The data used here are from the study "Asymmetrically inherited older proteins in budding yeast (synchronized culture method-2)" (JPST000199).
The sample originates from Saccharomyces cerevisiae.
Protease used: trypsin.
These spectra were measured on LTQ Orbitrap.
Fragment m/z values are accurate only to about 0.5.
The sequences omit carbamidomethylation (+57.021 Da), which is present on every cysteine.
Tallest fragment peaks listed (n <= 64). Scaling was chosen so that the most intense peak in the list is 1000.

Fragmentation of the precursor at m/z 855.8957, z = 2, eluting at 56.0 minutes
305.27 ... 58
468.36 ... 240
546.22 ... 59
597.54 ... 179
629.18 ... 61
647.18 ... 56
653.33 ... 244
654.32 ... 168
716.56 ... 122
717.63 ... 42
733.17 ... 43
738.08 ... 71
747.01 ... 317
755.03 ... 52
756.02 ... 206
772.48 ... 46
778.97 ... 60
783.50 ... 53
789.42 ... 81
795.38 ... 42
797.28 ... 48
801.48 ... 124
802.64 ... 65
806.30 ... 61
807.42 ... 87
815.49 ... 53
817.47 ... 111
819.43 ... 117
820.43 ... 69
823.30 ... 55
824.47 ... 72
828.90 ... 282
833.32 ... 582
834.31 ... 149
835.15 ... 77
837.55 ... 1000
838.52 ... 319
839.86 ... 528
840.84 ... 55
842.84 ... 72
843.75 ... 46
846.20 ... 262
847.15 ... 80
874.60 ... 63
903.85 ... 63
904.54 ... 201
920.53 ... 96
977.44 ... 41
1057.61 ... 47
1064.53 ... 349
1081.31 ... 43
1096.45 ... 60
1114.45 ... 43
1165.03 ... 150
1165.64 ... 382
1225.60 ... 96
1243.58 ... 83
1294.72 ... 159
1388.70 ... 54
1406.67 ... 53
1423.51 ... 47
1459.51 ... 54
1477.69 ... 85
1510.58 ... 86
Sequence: VTSEETCSTLEYASK[+6.0201]
ID confidence: 99%
Lower-ranked matches: -
Modified residues: a heavy SILAC label on K15
Formula: C64[13C]6H113N17O30S
Monoisotopic mass: 1709.7761 Da
Explained intensity: 26%
Bonds covered: 7 of 14
Protein: Kinesin-like protein CIN8 (CIN8, P27895)
Location: 459-473
Taxon: Saccharomyces cerevisiae
Precursor neutral mass: 1709.777 Da
Fragment ions:
ion	m/z
b5	546.22
y6	716.56
y6 isotope	717.63
y13-H2O++	747.01
y13++	756.02
b7-H2O	789.42
b7	807.42
y7	817.47
y8	904.54
b9-H2O	977.44
y9	1064.53
y10	1165.64
y11	1294.72
y12-NH3	1406.67
y13	1510.58